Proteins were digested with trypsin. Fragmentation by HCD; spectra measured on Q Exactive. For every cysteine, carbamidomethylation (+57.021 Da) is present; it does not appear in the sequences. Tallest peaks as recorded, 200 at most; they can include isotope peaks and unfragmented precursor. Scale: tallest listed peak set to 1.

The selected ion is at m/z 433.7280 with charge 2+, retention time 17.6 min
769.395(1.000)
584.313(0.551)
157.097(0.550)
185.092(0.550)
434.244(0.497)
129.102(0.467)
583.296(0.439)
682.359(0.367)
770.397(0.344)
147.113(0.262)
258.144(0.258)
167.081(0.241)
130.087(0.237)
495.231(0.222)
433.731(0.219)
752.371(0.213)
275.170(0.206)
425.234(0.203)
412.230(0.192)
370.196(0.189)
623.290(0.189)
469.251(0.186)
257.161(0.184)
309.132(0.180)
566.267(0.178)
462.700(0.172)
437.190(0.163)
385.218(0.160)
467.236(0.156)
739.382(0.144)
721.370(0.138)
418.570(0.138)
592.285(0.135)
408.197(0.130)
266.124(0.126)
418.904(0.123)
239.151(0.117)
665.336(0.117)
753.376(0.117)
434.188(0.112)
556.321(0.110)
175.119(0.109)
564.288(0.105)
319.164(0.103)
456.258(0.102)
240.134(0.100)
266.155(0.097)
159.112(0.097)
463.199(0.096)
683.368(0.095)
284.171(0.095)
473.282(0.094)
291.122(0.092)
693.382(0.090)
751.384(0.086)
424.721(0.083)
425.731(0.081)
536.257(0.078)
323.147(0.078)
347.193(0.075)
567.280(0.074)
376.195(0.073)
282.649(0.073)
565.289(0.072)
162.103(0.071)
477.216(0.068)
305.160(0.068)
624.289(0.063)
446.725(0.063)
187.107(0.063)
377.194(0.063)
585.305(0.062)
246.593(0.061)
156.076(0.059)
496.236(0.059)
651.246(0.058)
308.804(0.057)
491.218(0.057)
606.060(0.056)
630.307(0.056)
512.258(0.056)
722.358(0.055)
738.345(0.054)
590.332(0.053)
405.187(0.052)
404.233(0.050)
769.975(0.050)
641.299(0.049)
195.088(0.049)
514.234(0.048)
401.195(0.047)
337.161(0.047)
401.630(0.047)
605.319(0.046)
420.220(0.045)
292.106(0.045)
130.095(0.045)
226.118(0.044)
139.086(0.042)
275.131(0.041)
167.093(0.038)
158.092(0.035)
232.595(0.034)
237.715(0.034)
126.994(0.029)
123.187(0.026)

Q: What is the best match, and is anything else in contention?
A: PSVNGHQK - very strong, 99%

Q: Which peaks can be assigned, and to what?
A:
769.395	y7
157.097	a2
185.092	b2
129.102	y1-H2O
583.296	y5
682.359	y6
770.397	y7+i
147.113	y1
258.144	y2-NH3
167.081	b2-H2O
130.087	y1-NH3
433.731	precursor^2
752.371	y7-NH3
275.170	y2
412.230	y3
469.251	y4
257.161	y2-H2O
309.132	internal NGH
566.267	y5-NH3
437.190	internal NGHQ
592.285	b6
408.197	internal VNGH
266.124	internal HQ
665.336	y6-NH3
753.376	y7-NH3+i
564.288	a6
266.155	b3-H2O
159.112	internal SV-CO
683.368	y6+i
751.384	y7-H2O
424.721	precursor-H2O^2
323.147	internal GHQ
376.195	y7-H2O^2
565.289	a6+i
187.107	internal SV
195.088	internal GH
167.093	internal GH-CO

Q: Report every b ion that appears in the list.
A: b2 and b6.

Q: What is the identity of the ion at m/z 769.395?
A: m/z: 769.395 | Ion: y7 | Description: the last 7 residues (SVNGHQK), charge 1+